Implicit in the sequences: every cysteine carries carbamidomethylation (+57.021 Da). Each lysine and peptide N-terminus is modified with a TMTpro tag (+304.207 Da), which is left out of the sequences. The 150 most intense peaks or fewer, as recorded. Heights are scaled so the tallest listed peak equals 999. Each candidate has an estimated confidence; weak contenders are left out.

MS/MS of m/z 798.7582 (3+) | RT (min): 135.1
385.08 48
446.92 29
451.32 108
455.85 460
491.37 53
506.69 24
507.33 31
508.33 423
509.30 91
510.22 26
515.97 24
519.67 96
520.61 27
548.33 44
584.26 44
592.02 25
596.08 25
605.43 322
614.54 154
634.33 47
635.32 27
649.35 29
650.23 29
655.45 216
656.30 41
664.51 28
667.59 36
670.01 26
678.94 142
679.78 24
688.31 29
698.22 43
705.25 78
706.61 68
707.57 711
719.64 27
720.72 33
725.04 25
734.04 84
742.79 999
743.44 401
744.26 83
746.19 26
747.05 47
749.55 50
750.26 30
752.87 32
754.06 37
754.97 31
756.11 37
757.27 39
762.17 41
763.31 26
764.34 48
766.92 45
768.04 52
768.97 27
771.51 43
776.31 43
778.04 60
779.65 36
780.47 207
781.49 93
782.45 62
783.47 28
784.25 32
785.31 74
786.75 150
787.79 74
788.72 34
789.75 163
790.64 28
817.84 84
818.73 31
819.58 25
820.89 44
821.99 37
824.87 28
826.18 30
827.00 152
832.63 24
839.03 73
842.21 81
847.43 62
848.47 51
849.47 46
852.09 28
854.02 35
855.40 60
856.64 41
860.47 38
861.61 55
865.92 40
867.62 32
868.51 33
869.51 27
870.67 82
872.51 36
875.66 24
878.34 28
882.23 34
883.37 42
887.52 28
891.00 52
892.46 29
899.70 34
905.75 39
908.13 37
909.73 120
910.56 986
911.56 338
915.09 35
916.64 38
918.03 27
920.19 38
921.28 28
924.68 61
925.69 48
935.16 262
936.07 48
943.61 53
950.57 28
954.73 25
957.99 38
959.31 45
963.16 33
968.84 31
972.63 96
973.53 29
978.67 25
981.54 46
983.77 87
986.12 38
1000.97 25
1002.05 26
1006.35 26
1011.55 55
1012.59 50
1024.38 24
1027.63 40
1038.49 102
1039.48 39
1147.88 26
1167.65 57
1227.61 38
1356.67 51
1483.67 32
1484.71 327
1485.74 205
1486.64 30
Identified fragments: y1+ = 451.32; y2+ = 508.33; y3+ = 655.45; y6+ = 910.56; y6++ = 455.85; y7+ = 981.54; y8+ = 1038.49; y8++ = 519.67; y9+ = 1167.65; b5+ = 780.47; b9+ = 1227.61; b9++ = 614.54; b10+ = 1356.67; b10++ = 678.94; b11++ = 707.57; b12+ = 1484.71; b12++ = 742.79; b14++ = 827.00; b15++ = 870.67; b17++ = 972.63; b9-H2O++ = 605.43; b12-H2O++ = 734.04; b14-H2O++ = 817.84; b16-H2O++ or y16-NH3++ = 935.16; y3+ isotope = 656.30; b5+ isotope = 781.49; y6+ isotope = 911.56; y8+ isotope = 1039.48; b12+ isotope = 1485.74
Shortlist:
1. GFSAISCTVEGAPASFGK, secure
Elemental formula: C94[13C]14H170N22[15N]4O32S
Error: -0.8 ppm
Intensity explained: 56%
Bond coverage: 9 of 17
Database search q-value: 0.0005
Protein match: Multivesicular body subunit 12A (MVB12A, Q96EY5)
Position in protein: 27-44
Order not fixed by the main ion series: G1-I5, S6-V9, P13-A14

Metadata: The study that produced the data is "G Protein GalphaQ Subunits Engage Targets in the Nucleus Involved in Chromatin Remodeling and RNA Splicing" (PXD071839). In terms of species, the sample is from Homo sapiens. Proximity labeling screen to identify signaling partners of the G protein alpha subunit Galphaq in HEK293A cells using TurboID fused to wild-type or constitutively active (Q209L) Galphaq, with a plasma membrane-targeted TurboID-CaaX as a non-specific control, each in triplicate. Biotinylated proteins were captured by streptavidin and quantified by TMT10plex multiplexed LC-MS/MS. Sample details: strain: HEK293A; material: cells; extract: streptavidin pulldown of biotinylated proteins; multiplexed conditions: Galphaq(Q209L)-TurboID, Galphaq(wild type)-TurboID, TurboID-CaaX control. For digestion, trypsin was used. Measured on Orbitrap Fusion (CID). MS2 resolution: low (0.5 m/z tolerance).